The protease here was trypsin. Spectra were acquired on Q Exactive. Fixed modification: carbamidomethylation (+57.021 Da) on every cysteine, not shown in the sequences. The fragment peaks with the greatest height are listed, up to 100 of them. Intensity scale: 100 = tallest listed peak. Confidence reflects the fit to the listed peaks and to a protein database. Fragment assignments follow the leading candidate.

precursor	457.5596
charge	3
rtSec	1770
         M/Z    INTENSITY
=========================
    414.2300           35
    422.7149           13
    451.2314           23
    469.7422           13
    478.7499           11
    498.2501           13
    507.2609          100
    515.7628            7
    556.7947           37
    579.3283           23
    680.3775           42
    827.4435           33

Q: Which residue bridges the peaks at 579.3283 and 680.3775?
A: With a residue mass of 101.0477, threonine (T) matches the gap of 101.0492.

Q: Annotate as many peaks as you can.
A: 451.2314 y3 +FER, 579.3283 y4 +K, 680.3775 y5 +T, 827.4435 y6 +F, 414.2300 y6^2, 478.7499 y7^2 +E, 507.2609 y8^2 +G, 556.7947 y9^2 +V, 469.7422 y7-H2O^2, 498.2501 y8-H2O^2

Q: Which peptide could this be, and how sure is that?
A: EEVGEFTKFER [99%]

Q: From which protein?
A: Lipoxygenase 2, chloroplastic (LOX2, P38418), residues 229 to 239; number of other genes with the same peptide: 4.

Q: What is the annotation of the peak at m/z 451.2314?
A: The peak at m/z 451.2314 is assigned to y3, which represents the last 3 residues (FER), charge 1+.